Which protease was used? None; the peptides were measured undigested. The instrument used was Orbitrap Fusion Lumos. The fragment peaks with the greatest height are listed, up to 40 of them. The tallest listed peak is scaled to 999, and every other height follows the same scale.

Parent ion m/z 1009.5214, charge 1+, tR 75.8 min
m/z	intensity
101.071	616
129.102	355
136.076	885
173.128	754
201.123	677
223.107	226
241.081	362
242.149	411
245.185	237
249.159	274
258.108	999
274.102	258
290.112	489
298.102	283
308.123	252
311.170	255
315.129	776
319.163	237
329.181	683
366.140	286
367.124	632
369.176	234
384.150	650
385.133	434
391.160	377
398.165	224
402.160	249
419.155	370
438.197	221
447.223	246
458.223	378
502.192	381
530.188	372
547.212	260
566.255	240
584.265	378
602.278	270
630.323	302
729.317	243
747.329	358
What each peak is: 101.071: immonium Q; 136.076: immonium Y; 173.128: a2+; 201.123: b2+; 245.185: y2+; 274.102: int(EGS); 290.112: int(GSY-H2O); 308.123: int(GSY); 315.129: int(QEG); 329.181: b3+; 402.160: int(QEGS); 458.223: b4+; 584.265: b6-H2O+; 602.278: b6+; 747.329: b7-H2O+
ID: SLQEGSYLL (0.95)
Molecular formula: C45H72N10O16 | Intensity explained: 45% | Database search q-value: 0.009 | Stretches of unproven order: S1-L2, G5-S6